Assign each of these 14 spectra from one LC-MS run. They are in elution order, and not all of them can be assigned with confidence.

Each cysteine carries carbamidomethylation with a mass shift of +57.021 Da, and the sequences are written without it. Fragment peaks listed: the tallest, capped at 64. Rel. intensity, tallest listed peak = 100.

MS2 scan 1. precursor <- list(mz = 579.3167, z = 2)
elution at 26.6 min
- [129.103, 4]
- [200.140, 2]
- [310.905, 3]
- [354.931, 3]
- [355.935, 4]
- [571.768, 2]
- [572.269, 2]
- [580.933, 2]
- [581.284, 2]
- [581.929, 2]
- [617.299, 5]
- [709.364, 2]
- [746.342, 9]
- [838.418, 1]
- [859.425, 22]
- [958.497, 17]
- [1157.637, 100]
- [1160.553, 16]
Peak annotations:
- 617.299: y6
- 746.342: y7 +E
- 859.425: y8 +I
- 958.497: y9 +V
- 200.140: b2 +AK
Sequence: AKVIENAEGAR (0.90)
PTMs: none; Calculated mass: 1156.6200 Da; Observed mass: 1156.619 Da

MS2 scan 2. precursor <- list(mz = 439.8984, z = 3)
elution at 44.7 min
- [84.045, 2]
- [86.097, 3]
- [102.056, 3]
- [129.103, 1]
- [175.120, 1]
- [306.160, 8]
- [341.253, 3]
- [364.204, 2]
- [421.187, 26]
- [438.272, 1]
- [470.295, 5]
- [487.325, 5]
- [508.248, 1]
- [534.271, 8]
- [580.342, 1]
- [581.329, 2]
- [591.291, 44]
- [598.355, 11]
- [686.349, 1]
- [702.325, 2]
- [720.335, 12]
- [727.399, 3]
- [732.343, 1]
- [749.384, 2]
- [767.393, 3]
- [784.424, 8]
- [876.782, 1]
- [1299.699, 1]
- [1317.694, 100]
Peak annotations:
- 175.120: y1 +R
- 306.160: y2 +M
- 421.187: y3 +D
- 534.271: y4 +L
- 591.291: y5 +G
- 720.335: y6 +E
- 341.253: b3 +KIV
- 470.295: b4 +E
- 598.355: b5 +Q
- 727.399: b6 +E
- 364.204: b6(2+)
- 784.424: b7 +G
- 702.325: y6-H2O
- 580.342: b5-H2O
- 581.329: b5-NH3
- 767.393: b7-NH3
- 84.045: imm E-H2O
- 86.097: imm L/I
- 102.056: imm E
Sequence: KIVEQEGLDMR (0.99)
PTMs: none; Calculated mass: 1316.6758 Da; Observed mass: 1316.673 Da

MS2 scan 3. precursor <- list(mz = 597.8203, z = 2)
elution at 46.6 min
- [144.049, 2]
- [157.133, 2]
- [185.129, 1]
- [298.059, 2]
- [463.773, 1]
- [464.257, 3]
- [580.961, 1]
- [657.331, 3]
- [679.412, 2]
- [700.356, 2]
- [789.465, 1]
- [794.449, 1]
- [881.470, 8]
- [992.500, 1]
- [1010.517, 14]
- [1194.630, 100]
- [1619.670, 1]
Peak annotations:
- 679.412: y6
- 794.449: y7 +D
- 881.470: y8 +S
- 1010.517: y9 +E
- 185.129: b2 +AI
- 992.500: y9-H2O
- 157.133: a2
Sequence: AIESDGFKSLK (0.90)
PTMs: none; Calculated mass: 1193.6292 Da; Observed mass: 1193.626 Da

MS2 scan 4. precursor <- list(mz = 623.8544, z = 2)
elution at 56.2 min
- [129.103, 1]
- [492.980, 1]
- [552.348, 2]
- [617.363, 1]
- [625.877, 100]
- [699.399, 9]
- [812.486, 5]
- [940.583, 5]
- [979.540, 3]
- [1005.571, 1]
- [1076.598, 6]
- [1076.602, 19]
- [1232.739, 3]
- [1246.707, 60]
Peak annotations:
- 979.540: y8
- 1076.598: y9 +P
- 129.103: y1-H2O
- 1246.707: precursor
Sequence: VAPGEYLKIEK (0.60)
Observed mass: 1245.694 Da

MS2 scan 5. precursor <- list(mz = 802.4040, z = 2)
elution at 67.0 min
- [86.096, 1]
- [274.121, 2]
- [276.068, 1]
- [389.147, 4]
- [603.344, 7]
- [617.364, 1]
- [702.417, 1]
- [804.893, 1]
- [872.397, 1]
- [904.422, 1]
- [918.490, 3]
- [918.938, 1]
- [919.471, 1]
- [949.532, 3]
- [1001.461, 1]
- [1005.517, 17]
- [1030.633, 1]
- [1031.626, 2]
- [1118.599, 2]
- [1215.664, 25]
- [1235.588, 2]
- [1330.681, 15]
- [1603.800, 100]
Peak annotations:
- 603.344: y6
- 702.417: y7 +V
- 918.490: y9 +DT
- 1005.517: y10 +S
- 1118.599: y11 +L
- 1215.664: y12 +P
- 1330.681: y13 +D
- 274.121: b2 +LC
- 389.147: b3 +D
- 1001.461: b9
- 1603.800: precursor
- 86.096: imm L/I
Sequence: LCDPLSDTVGTVQAK (0.99)
PTMs: only the fixed ones; Calculated mass: 1602.7923 Da; Observed mass: 1602.793 Da

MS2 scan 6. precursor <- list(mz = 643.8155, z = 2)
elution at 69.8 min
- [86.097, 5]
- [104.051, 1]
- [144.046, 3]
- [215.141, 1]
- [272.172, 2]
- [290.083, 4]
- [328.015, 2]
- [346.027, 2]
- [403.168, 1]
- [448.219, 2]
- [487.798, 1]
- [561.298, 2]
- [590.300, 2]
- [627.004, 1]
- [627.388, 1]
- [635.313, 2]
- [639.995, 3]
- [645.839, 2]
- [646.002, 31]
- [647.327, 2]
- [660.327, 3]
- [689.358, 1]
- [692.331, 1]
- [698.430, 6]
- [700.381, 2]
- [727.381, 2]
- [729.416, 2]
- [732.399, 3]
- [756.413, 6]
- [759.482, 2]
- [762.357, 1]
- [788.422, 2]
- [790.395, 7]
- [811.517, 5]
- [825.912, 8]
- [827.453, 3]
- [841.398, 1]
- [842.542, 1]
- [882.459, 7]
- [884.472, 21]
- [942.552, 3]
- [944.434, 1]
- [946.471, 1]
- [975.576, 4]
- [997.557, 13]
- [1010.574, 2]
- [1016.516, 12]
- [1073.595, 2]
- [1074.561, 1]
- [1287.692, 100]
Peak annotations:
- 272.172: y2 +PR
- 756.413: y7
- 827.453: y8 +A
- 884.472: y9 +G
- 997.557: y10 +I
- 290.083: b2 +CE
- 403.168: b3 +I
- 944.434: b9
- 635.313: precursor-NH3(2+)
- 86.097: imm L/I
Sequence: CEIGAGGWLAPR (0.99)
PTMs: only the fixed ones; Calculated mass: 1285.6237 Da; Observed mass: 1285.616 Da

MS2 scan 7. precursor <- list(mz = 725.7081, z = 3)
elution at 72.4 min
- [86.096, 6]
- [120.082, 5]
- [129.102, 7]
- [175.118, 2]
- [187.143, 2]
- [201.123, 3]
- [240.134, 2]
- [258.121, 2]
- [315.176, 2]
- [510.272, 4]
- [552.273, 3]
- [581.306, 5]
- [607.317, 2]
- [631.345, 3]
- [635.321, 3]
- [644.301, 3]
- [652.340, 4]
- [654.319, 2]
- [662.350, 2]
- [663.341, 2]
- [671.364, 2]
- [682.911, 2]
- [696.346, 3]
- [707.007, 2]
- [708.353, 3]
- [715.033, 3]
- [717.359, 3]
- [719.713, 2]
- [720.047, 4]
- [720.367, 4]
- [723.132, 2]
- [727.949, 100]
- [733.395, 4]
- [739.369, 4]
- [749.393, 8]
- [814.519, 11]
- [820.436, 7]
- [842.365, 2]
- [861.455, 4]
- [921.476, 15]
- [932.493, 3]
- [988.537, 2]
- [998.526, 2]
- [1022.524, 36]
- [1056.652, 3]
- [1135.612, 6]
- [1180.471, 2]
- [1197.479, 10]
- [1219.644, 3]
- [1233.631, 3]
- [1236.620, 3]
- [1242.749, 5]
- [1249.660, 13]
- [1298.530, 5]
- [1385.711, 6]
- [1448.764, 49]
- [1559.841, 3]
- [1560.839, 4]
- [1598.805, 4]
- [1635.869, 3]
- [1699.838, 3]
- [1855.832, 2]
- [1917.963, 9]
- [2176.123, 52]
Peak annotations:
- 662.350: y6
- 733.395: y7 +A
- 861.455: y8 +Q
- 932.493: y9 +A
- 1385.711: y13
- 1917.963: y18
- 129.102: y1-H2O
- 240.134: b2-H2O
- 644.301: b6-H2O
- 719.713: precursor-H2O(3+)
- 720.047: precursor-NH3(3+)
- 86.096: imm L/I
- 120.082: imm F
Sequence: EKGEAFKPLNEAQAMAALEK (0.90)
PTMs: none; Calculated mass: 2174.1042 Da; Observed mass: 2174.102 Da

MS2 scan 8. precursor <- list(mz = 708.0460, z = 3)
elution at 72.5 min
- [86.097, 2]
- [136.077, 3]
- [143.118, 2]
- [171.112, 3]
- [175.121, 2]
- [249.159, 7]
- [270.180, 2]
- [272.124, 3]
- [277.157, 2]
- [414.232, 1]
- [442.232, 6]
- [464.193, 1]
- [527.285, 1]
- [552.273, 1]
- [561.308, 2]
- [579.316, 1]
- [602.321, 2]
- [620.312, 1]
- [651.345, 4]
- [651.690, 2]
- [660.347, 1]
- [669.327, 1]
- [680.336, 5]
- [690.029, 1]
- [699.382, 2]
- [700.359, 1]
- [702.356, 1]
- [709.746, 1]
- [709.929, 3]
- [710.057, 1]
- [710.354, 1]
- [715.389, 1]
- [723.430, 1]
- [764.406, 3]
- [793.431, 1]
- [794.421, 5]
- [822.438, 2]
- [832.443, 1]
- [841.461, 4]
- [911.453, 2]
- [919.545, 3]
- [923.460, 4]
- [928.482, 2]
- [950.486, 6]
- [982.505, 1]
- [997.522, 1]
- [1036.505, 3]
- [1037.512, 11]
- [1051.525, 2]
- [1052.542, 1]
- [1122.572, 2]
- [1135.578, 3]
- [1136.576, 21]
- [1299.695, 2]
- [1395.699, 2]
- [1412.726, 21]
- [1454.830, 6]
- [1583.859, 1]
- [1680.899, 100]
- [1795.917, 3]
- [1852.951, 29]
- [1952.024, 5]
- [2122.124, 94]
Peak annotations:
- 175.121: y1 +R
- 841.461: y7
- 1454.830: y14
- 1583.859: y15 +E
- 1680.899: y16 +P
- 1795.917: y17 +D
- 1852.951: y18 +G
- 1952.024: y19 +V
- 651.345: y19(3+)
- 171.112: b2 +GL
- 270.180: b3 +V
- 442.232: b5 +GD
- 832.443: y16-NH3(2+)
- 143.118: a2
- 414.232: a5
- 2122.124: precursor
- 272.124: int. VGD
- 86.097: imm L/I
Sequence: GLVGDPEGGTLLTAEVRGPQR (0.90)
PTMs: none; Calculated mass: 2121.1178 Da; Observed mass: 2121.116 Da

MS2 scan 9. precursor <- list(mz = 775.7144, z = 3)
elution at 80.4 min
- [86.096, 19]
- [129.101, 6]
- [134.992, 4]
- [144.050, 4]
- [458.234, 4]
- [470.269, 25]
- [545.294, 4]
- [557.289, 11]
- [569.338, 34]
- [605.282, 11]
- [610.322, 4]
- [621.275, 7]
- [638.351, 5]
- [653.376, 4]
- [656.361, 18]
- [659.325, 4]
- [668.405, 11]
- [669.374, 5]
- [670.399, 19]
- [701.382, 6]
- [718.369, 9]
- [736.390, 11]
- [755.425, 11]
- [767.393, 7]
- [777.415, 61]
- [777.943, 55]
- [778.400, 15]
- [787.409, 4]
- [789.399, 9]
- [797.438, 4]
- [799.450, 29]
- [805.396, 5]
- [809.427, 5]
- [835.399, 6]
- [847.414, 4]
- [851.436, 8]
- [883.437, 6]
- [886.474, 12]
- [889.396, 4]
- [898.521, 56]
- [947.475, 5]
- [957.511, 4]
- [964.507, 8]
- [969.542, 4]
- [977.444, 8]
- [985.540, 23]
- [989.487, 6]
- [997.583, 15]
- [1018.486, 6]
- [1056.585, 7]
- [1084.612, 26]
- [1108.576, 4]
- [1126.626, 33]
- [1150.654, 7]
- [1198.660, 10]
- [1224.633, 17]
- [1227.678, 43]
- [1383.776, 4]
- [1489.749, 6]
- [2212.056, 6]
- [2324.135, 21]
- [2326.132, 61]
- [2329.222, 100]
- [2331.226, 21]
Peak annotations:
- 736.390: y6
- 851.436: y7 +D
- 964.507: y8 +L
- 1224.633: y10 +PY
- 1489.749: y12 +HQ
- 2212.056: y18
- 947.475: y8-NH3
- 86.096: imm L/I
Sequence: LDANFFQHQPYLDEFNKAK (0.90)
PTMs: none; Calculated mass: 2324.1226 Da; Observed mass: 2324.121 Da

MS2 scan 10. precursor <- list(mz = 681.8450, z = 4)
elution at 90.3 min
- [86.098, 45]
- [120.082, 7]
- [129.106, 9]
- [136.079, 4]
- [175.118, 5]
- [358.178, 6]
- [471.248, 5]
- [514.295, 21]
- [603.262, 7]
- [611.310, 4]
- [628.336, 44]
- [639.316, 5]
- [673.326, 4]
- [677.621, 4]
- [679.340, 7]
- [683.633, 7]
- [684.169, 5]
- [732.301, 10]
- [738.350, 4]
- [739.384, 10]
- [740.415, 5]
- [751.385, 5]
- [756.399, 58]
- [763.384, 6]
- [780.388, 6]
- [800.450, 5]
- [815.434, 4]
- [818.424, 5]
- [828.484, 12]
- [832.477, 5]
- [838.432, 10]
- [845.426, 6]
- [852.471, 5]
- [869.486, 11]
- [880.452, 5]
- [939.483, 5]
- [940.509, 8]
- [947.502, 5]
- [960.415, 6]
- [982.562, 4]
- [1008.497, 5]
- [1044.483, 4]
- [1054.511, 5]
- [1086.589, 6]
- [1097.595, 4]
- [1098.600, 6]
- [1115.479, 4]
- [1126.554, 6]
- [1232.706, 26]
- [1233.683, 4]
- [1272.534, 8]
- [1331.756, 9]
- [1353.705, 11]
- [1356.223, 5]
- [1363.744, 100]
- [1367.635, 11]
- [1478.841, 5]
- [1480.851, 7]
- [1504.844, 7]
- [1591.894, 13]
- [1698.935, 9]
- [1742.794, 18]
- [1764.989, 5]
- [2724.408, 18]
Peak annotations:
- 175.118: y1 +R
- 514.295: y4 +PEI
- 628.336: y5 +N
- 756.399: y6 +Q
- 869.486: y7 +L
- 982.562: y8 +I
- 1097.595: y9 +D
- 358.178: b4
- 471.248: b5 +I
- 673.326: b7 +MA
- 1742.794: b16
- 611.310: y5-NH3
- 739.384: y6-NH3
- 852.471: y7-NH3
- 86.098: imm L/I
- 120.082: imm F
- 1098.600: y9 iso1
Sequence: ASQAIMACGEKFAYVDILQNPEIR (0.90)
PTMs: only the fixed ones; Calculated mass: 2723.3411 Da; Observed mass: 2723.351 Da

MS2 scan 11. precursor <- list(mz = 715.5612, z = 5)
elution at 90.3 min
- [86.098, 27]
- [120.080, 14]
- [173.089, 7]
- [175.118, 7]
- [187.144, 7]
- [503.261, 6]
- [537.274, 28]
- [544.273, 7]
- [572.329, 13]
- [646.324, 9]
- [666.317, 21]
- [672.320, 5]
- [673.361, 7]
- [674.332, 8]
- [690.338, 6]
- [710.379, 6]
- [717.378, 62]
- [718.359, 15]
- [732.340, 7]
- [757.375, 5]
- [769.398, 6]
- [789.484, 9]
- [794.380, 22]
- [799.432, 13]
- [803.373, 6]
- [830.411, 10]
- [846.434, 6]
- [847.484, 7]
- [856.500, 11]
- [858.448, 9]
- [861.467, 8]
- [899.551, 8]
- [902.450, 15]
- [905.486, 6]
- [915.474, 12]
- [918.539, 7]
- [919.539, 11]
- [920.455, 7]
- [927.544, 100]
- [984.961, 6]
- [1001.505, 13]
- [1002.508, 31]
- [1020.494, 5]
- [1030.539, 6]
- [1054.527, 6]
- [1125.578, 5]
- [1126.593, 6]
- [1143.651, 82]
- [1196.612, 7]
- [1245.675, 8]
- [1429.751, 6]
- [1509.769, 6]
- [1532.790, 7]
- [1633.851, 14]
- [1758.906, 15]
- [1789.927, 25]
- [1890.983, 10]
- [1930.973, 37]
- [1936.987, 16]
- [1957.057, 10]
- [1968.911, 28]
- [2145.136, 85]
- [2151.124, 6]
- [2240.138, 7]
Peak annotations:
- 1245.675: y12
- 1532.790: y15 +DTA
- 1633.851: y16 +T
- 1789.927: y18 +GV
- 1890.983: y19 +T
- 2240.138: y22 +TTF
- 173.089: b2 +TA
- 690.338: b7
- 858.448: y17-NH3(2+)
- 803.373: b8-H2O
- 86.098: imm L/I
- 120.080: imm F
Sequence: TAPATFTMTVGGQATTFTGVTDTASLADQLKSNAAK (0.60)
Observed mass: 3572.770 Da
Looks chimeric with: M(ox)KQVGNVEVPQEAFLAVLR, 3+, precursor 715.39. Ions: y1 175.118, b4 503.261, b6 674.332, y8 918.539, b9 1001.505, y10 1143.651

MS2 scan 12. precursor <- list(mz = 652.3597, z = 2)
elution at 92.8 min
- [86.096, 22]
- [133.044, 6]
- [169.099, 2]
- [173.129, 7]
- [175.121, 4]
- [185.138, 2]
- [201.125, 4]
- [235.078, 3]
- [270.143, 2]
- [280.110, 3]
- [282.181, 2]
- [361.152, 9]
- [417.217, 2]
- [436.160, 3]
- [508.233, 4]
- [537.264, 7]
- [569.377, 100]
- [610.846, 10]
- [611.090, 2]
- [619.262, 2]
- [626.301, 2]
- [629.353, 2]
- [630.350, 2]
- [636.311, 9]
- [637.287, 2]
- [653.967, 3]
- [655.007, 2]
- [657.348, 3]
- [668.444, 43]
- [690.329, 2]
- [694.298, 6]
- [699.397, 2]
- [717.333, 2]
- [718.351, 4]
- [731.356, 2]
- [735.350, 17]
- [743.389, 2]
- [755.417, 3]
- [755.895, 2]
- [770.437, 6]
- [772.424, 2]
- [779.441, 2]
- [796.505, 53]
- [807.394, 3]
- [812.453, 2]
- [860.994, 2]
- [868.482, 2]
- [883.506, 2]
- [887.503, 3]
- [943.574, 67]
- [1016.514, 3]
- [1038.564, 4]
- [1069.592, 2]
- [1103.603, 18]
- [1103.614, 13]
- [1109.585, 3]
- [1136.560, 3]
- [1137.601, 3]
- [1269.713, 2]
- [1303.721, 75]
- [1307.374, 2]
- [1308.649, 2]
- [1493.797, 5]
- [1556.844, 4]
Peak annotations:
- 175.121: y1 +R
- 569.377: y5
- 668.444: y6 +V
- 796.505: y7 +Q
- 943.574: y8 +F
- 1103.603: y9 +C
- 201.125: b2 +SL
- 361.152: b3 +C
- 735.350: b6 +FQV
- 1016.514: b9 +PAL
- 619.262: b5-NH3
- 717.333: b6-H2O
- 173.129: a2
- 1303.721: precursor
- 169.099: int. PA
- 282.181: int. PAL
- 86.096: imm L/I
- 133.044: imm C(cam)
Sequence: SLCFQVPALLR (0.99)
PTMs: only the fixed ones; Calculated mass: 1302.7118 Da; Observed mass: 1302.705 Da

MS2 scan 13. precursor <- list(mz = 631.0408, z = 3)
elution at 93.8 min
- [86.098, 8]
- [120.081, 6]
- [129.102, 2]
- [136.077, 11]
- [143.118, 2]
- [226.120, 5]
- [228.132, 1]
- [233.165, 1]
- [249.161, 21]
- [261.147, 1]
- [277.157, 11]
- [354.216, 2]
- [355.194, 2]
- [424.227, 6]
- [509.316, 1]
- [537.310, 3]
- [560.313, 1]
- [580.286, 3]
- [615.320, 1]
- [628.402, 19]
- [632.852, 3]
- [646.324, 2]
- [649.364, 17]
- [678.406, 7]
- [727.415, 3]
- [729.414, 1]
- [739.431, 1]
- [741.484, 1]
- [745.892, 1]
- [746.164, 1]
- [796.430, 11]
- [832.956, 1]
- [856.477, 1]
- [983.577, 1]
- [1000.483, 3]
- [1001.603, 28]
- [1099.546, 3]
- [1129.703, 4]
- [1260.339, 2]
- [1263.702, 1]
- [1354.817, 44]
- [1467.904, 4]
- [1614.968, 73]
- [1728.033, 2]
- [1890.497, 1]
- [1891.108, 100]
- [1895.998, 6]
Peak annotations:
- 628.402: y6
- 741.484: y7 +L
- 1001.603: y9 +PY
- 1129.703: y10 +K
- 1354.817: y12 +PQ
- 1467.904: y13 +L
- 1614.968: y14 +F
- 1728.033: y15 +L
- 277.157: b2 +YL
- 424.227: b3 +F
- 537.310: b4 +L
- 1263.702: b10
- 129.102: y1-H2O
- 983.577: y9-H2O
- 249.161: a2
- 509.316: a4
- 1891.108: precursor
- 226.120: int. PQ
- 354.216: int. PQK
- 727.415: int. PQKPYL
- 86.098: imm L/I
- 120.081: imm F
- 136.077: imm Y
Sequence: YLFLPQKPYLPIGTLK (0.99)
PTMs: none; Calculated mass: 1890.1019 Da; Observed mass: 1890.101 Da

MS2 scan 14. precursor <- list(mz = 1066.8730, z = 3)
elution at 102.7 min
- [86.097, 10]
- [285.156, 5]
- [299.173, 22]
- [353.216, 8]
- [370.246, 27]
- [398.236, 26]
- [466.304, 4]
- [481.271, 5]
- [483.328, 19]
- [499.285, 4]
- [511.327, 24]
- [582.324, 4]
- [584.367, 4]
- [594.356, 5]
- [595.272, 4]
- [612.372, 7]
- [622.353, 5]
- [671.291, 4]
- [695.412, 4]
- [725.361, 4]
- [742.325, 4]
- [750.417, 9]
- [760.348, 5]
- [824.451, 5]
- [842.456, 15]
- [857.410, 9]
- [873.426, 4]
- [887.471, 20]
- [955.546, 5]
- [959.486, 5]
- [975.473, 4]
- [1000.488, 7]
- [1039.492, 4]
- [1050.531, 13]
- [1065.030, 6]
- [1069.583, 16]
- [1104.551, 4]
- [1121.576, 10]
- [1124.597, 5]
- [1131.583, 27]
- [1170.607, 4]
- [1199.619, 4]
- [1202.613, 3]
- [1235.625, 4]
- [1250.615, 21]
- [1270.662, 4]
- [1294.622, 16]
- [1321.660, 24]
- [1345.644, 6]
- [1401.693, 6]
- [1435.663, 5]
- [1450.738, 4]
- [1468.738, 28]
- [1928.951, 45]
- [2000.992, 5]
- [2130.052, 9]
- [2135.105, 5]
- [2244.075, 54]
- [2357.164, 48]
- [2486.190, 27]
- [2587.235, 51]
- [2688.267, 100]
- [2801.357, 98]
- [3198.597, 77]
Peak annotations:
- 622.353: y5
- 750.417: y6 +Q
- 887.471: y7 +H
- 1050.531: y8 +Y
- 1121.576: y9 +A
- 1250.615: y10 +E
- 1321.660: y11 +A
- 1928.951: y16
- 1000.488: y17(2+) +A
- 1065.030: y18(2+) +E
- 2244.075: y19 +D
- 2357.164: y20 +I
- 2486.190: y21 +E
- 2587.235: y22 +T
- 2688.267: y23 +T
- 2801.357: y24 +I
- 1450.738: y25(2+) +V
- 299.173: b4
- 398.236: b5 +V
- 511.327: b6 +I
- 612.372: b7 +T
- 842.456: b9 +TE
- 955.546: b10 +I
- 1199.619: b12 +DE
- 1270.662: b13 +A
- 1468.738: b15 +PT
- 1104.551: y9-NH3
- 857.410: y14-NH3(2+)
- 594.356: b7-H2O
- 695.412: b8-H2O
- 824.451: b9-H2O
- 370.246: a5
- 483.328: a6
- 3198.597: precursor
- 86.097: imm L/I
Sequence: AGLGVITTEIDEAPTVYFAEAYHQQYLAK (0.99)
PTMs: none; Calculated mass: 3197.5921 Da; Observed mass: 3197.597 Da

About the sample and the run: Sample: Pseudomonas fluorescens. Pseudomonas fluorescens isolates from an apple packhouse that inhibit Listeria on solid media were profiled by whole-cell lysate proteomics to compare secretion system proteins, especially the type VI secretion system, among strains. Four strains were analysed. Cultures grown 24 h in BHI broth, pelleted; whole-cell lysates urea-denatured, cysteines alkylated with iodoacetamide, trypsin digested; nanoLC-MS/MS on TripleTOF 6600 with information-dependent acquisition, ProteinPilot search against UniProt P. fluorescens. Recorded for this sample: material: cells; medium: BHI broth; time: 24 h growth; extract: whole-cell lysate, tryptic digest. Enzyme used for proteolysis: trypsin. Run on TripleTOF 6600.